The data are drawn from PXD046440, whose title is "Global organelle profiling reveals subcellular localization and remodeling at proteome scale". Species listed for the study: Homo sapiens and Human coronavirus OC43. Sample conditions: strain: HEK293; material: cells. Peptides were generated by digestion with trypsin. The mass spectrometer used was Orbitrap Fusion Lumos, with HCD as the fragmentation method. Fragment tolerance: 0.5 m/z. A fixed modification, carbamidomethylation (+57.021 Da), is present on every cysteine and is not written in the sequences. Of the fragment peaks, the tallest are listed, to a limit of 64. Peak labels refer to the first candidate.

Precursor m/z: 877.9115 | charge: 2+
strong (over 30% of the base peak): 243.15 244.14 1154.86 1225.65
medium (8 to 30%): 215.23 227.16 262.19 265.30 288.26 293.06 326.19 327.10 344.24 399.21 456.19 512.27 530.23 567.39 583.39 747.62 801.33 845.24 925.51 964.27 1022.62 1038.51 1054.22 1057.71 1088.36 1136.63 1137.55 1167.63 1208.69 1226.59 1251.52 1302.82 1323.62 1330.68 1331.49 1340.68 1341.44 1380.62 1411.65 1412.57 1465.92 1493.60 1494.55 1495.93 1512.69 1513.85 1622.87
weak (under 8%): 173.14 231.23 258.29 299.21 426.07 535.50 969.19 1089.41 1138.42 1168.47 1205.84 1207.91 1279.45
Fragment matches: 262.19 is y2 +EN, 1225.65 is y10, 1340.68 is y11 +D, 1411.65 is y12 +A, 1512.69 is y13 +T, 243.15 is b2 +LE, 344.24 is b3 +T, 530.23 is b5 +AD, 925.51 is b9, 1038.51 is b10 +L, 1167.63 is b11 +E, 1330.68 is b12 +Y, 1622.87 is b14 +YE, 1136.63 is y9-18, 1137.55 is y9-17, 1208.69 is y10-17, 1323.62 is y11-17, 326.19 is b3-18, 512.27 is b5-18, 583.39 is b6-18, 215.23 is a2, 1138.42 is y9-17 iso1, 1168.47 is b11 iso1, 1226.59 is y10 iso1, 1331.49 is b12 iso1, 1412.57 is y12 iso1, 1513.85 is y13 iso1
First choice: LETADAPARLEYYEN [0.99]
Chemical formula: C77H115N19O28 | Monoisotopic mass: 1753.8159 Da | Explained intensity: 49% | Bond coverage: 10 of 14 | Protein: Insulin receptor substrate 4 (IRS4, O14654) | Position in protein: 100-114 | Taxon: Homo sapiens | Specificity: one end was not made by the enzyme